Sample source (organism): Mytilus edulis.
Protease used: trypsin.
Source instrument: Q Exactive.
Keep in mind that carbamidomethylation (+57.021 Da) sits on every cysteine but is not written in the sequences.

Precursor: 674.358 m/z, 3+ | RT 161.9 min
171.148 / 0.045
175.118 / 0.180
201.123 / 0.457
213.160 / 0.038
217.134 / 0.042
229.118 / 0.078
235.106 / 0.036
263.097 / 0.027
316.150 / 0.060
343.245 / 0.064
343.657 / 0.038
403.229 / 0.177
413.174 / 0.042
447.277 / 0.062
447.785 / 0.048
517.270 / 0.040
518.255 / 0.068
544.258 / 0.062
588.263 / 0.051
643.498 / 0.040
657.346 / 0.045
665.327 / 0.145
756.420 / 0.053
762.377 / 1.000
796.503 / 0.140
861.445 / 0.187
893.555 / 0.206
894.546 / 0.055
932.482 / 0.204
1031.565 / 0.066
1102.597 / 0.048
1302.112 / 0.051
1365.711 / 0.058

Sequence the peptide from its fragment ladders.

The precursor sits at m/z 674.358 with charge 3+, so the neutral mass is 2020.052 Da.

The y-ion series, read from the C-terminus, with a start of 19.018 (water plus a proton):
y1 175.118: +156.100 = R
y3 403.229: +228.111 = possibly D + L/I, or E + V, or M + P
y4 518.255: +115.026 = D
y5 665.327: +147.072 = F
y6 762.377: +97.050 = P
y7 861.445: +99.068 = V
y8 932.482: +71.037 = A
y9 1031.565: +99.083 = V
y10 1102.597: +71.032 = A
Gap from the last y ion to MH+: 918.46 = a stretch of undetermined residues

b ions read from the N-terminal end; the starting point is a proton (1.007):
b2 229.118: +228.111 = possibly D + L/I, or E + V, or M + P
b3 316.150: +87.032 = S
b5 544.258: +228.108 = possibly D + L/I, or E + V, or M + P
b6 657.346: +113.088 = L/I
b7 756.420: +99.074 = V

Joining the ladders at b 756.420 and y 1102.597: 163.05 = Y

Reading, N- to C-terminus: [228.111]S[228.108]LVYAVAVPFD[228.111]R (unresolved stretches are given as masses). L = Leu or Ile.

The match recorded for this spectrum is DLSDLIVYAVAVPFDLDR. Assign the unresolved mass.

The gap of 228.111 is DL, calculated 228.111.
The gap of 228.108 is DL, calculated 228.111.
The gap of 228.111 is LD, calculated 228.111.
Its calculated mass is 2020.052 Da, and the precursor gives 2020.052.

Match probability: 0.99
Peak labels:
762.377,y6
201.123,a2
932.482,y8
861.445,y7
175.118,y1
403.229,y3
665.327,y5
229.118,b2
518.255,y4
1031.565,y9
544.258,b5
316.150,b3
756.420,b7
588.263,int. PFDLD
1102.597,y10
657.346,b6
213.160,int. IV
235.106,int. YA